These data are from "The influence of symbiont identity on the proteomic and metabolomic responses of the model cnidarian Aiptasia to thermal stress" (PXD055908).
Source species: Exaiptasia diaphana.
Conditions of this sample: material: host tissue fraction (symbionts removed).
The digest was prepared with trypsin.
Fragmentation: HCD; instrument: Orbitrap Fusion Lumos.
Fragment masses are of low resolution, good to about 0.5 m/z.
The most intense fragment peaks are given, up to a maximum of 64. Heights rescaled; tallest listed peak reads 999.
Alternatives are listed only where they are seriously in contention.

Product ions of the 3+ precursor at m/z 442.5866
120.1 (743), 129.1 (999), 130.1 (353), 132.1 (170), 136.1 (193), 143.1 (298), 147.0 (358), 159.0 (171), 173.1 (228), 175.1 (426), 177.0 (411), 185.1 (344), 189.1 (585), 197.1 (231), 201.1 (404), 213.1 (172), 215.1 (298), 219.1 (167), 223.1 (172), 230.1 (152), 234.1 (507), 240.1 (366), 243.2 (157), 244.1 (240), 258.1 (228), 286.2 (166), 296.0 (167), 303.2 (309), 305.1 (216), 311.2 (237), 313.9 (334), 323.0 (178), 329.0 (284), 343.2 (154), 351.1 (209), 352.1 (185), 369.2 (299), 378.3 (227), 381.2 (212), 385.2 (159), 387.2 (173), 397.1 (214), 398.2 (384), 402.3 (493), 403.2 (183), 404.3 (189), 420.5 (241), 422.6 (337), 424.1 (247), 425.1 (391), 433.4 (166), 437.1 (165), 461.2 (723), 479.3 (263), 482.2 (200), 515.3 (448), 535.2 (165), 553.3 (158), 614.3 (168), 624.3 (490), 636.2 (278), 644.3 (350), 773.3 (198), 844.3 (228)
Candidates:
  [Gln->pyro-Glu]-QKELAEELVKR: 99%
Mass error: +2.2 ppm
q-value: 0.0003
Measured neutral mass: 1324.738 Da
Residues whose order the peaks leave open: Q1-K2
Marked peaks: 175.1 -> y1; 185.1 -> b3^2; 223.1 -> b2-NH3; 240.1 -> b2; 303.2 -> y2; 351.1 -> b3-H2O; 369.2 -> b3; 385.2 -> y3-NH3; 387.2 -> y6^2; 397.1 -> b7-H2O^2; 402.3 -> y3; 403.2 -> y3 M+1; 422.6 -> y7^2; 479.3 -> y8^2; 482.2 -> b4; 515.3 -> y4; 553.3 -> b5; 644.3 -> y5; 773.3 -> y6